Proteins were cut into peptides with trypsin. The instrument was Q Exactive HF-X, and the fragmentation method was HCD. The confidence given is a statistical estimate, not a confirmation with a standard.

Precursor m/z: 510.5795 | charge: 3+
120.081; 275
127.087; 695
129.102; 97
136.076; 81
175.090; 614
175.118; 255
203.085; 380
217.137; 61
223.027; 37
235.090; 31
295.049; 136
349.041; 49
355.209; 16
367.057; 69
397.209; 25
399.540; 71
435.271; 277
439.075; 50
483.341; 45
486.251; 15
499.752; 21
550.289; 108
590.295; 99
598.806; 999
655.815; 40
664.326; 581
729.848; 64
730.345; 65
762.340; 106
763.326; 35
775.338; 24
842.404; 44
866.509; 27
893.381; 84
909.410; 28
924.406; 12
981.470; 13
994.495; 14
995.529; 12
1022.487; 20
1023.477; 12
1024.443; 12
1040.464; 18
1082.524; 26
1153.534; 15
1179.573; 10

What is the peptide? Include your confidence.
{"AMMPTRYEDFLR": "confident, 99%"}

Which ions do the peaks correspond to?
imm. F 120.081
imm. Y 136.076
a_2 175.090
y_1 175.118
b_2 203.085
int PTR 355.209
y_9^3 399.540
y_3 435.271
int MPTR 486.251
y_7^2 499.752
y_9-NH3^2 590.295
y_9^2 598.806
y_10-NH3^2 655.815
y_10^2 664.326
y_11^2 729.848
y_11^2 iso1 730.345
int PTRYED 762.340
y_6 842.404
y_7-NH3 981.470
y_8-NH3 1082.524
y_9-NH3 1179.573